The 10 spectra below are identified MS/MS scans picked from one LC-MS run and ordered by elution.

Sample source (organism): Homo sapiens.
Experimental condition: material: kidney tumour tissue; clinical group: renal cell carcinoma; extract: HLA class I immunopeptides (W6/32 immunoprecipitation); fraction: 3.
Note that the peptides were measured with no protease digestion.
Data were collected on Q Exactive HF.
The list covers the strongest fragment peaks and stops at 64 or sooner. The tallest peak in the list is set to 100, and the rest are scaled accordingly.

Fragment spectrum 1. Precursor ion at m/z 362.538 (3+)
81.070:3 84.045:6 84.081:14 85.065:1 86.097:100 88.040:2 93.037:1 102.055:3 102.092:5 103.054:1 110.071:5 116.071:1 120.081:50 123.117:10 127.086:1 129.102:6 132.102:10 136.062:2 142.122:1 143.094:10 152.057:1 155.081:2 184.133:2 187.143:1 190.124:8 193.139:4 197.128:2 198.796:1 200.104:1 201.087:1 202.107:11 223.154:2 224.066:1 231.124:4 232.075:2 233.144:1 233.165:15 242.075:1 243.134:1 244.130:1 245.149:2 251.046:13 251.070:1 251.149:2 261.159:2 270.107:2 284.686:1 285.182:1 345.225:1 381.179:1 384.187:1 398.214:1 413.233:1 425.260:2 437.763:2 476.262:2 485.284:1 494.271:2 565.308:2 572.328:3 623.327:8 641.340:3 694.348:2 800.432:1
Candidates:
  FIDKHIAEL, probability 90%
Monoisotopic mass: 1084.5917 Da
Backbone bonds with an ion: 4 of 8
Source protein: Nck-associated protein 1 (NCKAP1, Q9Y2A7)
Fragment annotation:
84.045: imm(E-H2O)
84.081: imm(K-NH3)
86.097: imm(L/I)
88.040: imm(D)
102.055: imm(E)
110.071: imm(H)
120.081: imm(F)
132.102: y1
201.087: internal-AE
223.154: internal-HI-CO
233.165: a2
243.134: y2-H2O
244.130: b4-NH3²⁺
251.149: internal-HI
261.159: b2
413.233: b7²⁺
494.271: internal-IDKH
623.327: b5-H2O
641.340: b5

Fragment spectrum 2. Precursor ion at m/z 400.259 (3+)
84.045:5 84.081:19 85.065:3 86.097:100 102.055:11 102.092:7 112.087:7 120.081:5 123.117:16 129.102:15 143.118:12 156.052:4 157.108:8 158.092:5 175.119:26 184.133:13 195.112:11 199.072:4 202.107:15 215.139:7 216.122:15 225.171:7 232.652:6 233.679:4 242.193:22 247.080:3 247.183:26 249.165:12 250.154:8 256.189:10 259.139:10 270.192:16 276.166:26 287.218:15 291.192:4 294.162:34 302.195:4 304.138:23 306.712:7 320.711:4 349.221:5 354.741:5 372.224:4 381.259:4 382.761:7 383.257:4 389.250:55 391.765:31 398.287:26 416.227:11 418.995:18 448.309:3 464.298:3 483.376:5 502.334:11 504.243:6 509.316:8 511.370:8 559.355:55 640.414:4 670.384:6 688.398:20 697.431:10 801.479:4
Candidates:
  RIKLEGIITR, probability 99%
Monoisotopic mass: 1197.7557 Da
Backbone bonds with an ion: 8 of 9
Source protein: Structural maintenance of chromosomes protein 3 (SMC3, Q9UQE7)
Fragment annotation:
84.045: imm(E-H2O)
84.081: imm(K-NH3)
86.097: imm(L/I)
102.055: imm(E)
112.087: imm(R-NH3)
157.108: y1-H2O
158.092: y1-NH3
175.119: y1
215.139: internal-IT
247.183: b4-H2O²⁺
256.189: b4²⁺
259.139: y2-NH3
270.192: b2
276.166: y2
320.711: b5²⁺
349.221: b6²⁺
372.224: y3-NH3
381.259: b3-NH3
389.250: y3
398.287: b3
483.376: a4
502.334: y4
511.370: b4
559.355: y5
640.414: b5
670.384: y6-H2O
688.398: y6
697.431: b6
801.479: y7

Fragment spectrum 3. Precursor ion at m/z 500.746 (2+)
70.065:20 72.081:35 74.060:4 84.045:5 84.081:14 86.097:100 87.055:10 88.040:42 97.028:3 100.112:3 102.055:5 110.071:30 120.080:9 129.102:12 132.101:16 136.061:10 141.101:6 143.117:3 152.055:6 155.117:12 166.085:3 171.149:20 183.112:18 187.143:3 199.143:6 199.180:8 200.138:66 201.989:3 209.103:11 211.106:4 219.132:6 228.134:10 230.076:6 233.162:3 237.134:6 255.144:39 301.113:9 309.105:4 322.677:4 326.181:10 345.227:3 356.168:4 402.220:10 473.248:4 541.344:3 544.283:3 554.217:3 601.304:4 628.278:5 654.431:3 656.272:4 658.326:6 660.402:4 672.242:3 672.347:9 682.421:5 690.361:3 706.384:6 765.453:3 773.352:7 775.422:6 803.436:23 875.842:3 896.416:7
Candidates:
  NLDNAFAHV, probability 99%
Monoisotopic mass: 999.4774 Da
Backbone bonds with an ion: 6 of 8
Source protein: Guanine nucleotide exchange factor subunit RIC1 (RIC1, Q4ADV7)
Fragment annotation:
72.081: imm(V)
86.097: imm(L/I)
87.055: a1
88.040: imm(D)
110.071: imm(H)
120.080: imm(F)
200.138: a2
209.103: internal-AH
211.106: b2-NH3
228.134: b2
230.076: internal-DN
237.134: y2-H2O
255.144: y2
301.113: internal-DNA
326.181: y3
356.168: internal-FAH
473.248: y4
544.283: y5
658.326: y6
773.352: y7

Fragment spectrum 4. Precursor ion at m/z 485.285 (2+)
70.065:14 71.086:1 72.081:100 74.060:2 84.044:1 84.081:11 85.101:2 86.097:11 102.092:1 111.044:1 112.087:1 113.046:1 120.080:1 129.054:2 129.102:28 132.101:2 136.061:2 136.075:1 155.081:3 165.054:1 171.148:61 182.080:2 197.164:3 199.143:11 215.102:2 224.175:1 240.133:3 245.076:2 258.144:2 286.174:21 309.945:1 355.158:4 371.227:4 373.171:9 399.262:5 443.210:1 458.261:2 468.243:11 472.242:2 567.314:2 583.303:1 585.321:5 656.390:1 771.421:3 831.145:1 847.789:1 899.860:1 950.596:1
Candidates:
  VVDEKLPGL, probability 98%
Monoisotopic mass: 968.5542 Da
Backbone bonds with an ion: 6 of 8
Source protein: Acid ceramidase (ASAH1, Q13510)
Fragment annotation:
70.065: imm(P)
72.081: imm(V)
84.044: imm(E-H2O)
84.081: imm(K-NH3)
86.097: imm(L/I)
132.101: y1
155.081: internal-PG
171.148: a2
199.143: b2
215.102: internal-VD
240.133: internal-EK-H2O
245.076: internal-DE
258.144: internal-EK
286.174: y3
355.158: internal-DEK-H2O
371.227: internal-EKL
373.171: internal-DEK
399.262: y4
443.210: b4
656.390: y6
771.421: y7

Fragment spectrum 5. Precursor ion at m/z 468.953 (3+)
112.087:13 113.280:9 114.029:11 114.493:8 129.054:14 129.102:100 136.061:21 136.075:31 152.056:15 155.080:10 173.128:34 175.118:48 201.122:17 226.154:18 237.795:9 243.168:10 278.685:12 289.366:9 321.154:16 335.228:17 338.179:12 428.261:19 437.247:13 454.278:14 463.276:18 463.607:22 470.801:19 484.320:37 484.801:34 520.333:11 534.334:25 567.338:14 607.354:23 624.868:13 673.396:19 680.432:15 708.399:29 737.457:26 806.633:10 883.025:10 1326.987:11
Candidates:
  RLRSAITGLVYR, probability 99%
Monoisotopic mass: 1403.8361 Da
Backbone bonds with an ion: 7 of 11
Source protein: ATP-binding cassette sub-family C member 6 (ABCC6, O95255)
Fragment annotation:
112.087: imm(R-NH3)
136.075: imm(Y)
175.118: y1
321.154: y2-NH3
338.179: y2
428.261: b8²⁺
437.247: y3
463.276: precursor-NH3³⁺
463.607: precursor-NH3³⁺+i
484.801: b9²⁺
534.334: b10²⁺
567.338: b5-NH3
607.354: y5
624.868: y11²⁺
708.399: y6

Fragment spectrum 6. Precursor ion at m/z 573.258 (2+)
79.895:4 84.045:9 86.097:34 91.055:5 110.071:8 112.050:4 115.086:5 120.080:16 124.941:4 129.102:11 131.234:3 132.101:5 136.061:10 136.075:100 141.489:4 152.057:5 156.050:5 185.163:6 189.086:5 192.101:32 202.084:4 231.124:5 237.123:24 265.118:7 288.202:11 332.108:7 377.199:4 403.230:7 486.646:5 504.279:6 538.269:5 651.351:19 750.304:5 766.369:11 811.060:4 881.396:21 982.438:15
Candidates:
  YTDDFTDRL, probability 99%
Monoisotopic mass: 1144.5037 Da
Backbone bonds with an ion: 8 of 8
Source protein: UPF0696 protein C11orf68 (C11orf68, Q9H3H3)
Fragment annotation:
86.097: imm(L/I)
120.080: imm(F)
132.101: y1
136.075: imm(Y)
237.123: a2
265.118: b2
288.202: y2
332.108: internal-TDD
403.230: y3
504.279: y4
651.351: y5
766.369: y6
881.396: y7
982.438: y8

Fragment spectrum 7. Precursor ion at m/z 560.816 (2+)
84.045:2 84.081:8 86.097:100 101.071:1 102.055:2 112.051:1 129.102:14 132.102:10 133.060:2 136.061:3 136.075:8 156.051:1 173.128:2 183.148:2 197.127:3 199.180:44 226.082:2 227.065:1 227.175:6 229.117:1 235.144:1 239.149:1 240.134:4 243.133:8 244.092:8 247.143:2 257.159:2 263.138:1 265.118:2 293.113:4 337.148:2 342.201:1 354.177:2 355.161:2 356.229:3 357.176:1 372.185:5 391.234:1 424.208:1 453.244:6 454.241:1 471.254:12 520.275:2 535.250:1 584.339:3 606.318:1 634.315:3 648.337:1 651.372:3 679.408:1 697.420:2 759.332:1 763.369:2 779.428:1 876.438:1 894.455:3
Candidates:
  LIDQKVYEL, probability 98%
Monoisotopic mass: 1119.6176 Da
Backbone bonds with an ion: 5 of 8
Source protein: Eukaryotic translation initiation factor 3 subunit L (EIF3L, Q9Y262)
Fragment annotation:
84.045: imm(E-H2O)
84.081: imm(K-NH3)
86.097: imm(L/I)
101.071: imm(Q)
102.055: imm(E)
132.102: y1
136.075: imm(Y)
199.180: a2
227.175: b2
229.117: internal-ID
235.144: internal-VY-CO
243.133: y2-H2O
244.092: internal-DQ
257.159: internal-QK
263.138: internal-VY
265.118: internal-YE-CO
293.113: internal-YE
342.201: b3
356.229: internal-QKV
357.176: internal-IDQ
372.185: internal-DQK
391.234: internal-KVY
424.208: y3
471.254: internal-DQKV
520.275: internal-KVYE
651.372: y5
679.408: b6-H2O
697.420: b6
779.428: y6
876.438: y7-H2O
894.455: y7

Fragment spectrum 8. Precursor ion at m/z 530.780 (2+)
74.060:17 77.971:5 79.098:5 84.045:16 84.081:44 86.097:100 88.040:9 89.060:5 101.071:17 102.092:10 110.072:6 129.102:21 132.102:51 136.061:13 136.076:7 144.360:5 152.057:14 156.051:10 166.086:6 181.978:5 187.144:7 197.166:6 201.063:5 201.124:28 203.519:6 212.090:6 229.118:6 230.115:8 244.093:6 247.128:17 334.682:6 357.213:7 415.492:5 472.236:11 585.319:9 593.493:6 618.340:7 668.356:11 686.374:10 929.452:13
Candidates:
  KLDDLTQDL, probability 99%
Monoisotopic mass: 1059.5448 Da
Backbone bonds with an ion: 6 of 8
Source protein: Centrosomal protein 43 (CEP43, O95684)
Fragment annotation:
74.060: imm(T)
84.045: imm(Q-NH3)
84.081: imm(K-NH3)
86.097: imm(L/I)
88.040: imm(D)
101.071: imm(Q)
132.102: y1
229.118: y2-H2O
230.115: internal-TQ
244.093: internal-QD
247.128: y2
334.682: b6-H2O²⁺
357.213: b3
472.236: b4
585.319: b5
668.356: b6-H2O
686.374: b6
929.452: b8

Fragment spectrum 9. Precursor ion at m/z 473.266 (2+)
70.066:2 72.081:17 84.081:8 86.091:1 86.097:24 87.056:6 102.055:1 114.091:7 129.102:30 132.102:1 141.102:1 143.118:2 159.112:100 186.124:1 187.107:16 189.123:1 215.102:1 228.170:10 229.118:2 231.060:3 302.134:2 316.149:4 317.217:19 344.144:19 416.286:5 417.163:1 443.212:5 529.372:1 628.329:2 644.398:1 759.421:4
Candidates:
  SVDDIVKGI, probability 99%
Monoisotopic mass: 944.5179 Da
Backbone bonds with an ion: 7 of 8
Source protein: Importin subunit alpha-1 (KPNA2, P52292)
Fragment annotation:
72.081: imm(V)
84.081: imm(K-NH3)
86.097: imm(L/I)
114.091: y1-H2O
132.102: y1
159.112: a2
186.124: internal-KG
187.107: b2
189.123: y2
215.102: internal-VD
228.170: internal-VK
229.118: internal-DI
231.060: internal-DD
302.134: b3
317.217: y3
344.144: internal-DDI
416.286: y4
417.163: b4
443.212: internal-VDDI
529.372: y5
644.398: y6
759.421: y7

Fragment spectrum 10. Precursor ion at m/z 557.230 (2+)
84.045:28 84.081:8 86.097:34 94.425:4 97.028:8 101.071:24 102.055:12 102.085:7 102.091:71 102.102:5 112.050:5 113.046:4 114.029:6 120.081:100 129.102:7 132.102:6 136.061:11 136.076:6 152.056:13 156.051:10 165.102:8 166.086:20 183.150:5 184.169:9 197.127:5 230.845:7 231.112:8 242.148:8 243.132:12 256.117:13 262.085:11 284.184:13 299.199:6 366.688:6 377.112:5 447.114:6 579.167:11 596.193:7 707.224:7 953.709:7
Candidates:
  NM(ox)DSDQFQL, probability 90%
Monoisotopic mass: 1112.4444 Da
Backbone bonds with an ion: 5 of 8
Source protein: Unconventional myosin-Ie (MYO1E, Q12965)
Fragment annotation:
84.045: imm(Q-NH3)
86.097: imm(L/I)
101.071: imm(Q)
120.081: imm(F)
132.102: y1
242.148: y2-H2O
243.132: y2-NH3
262.085: b2
377.112: b3
447.114: b4-NH3
579.167: b5
707.224: b6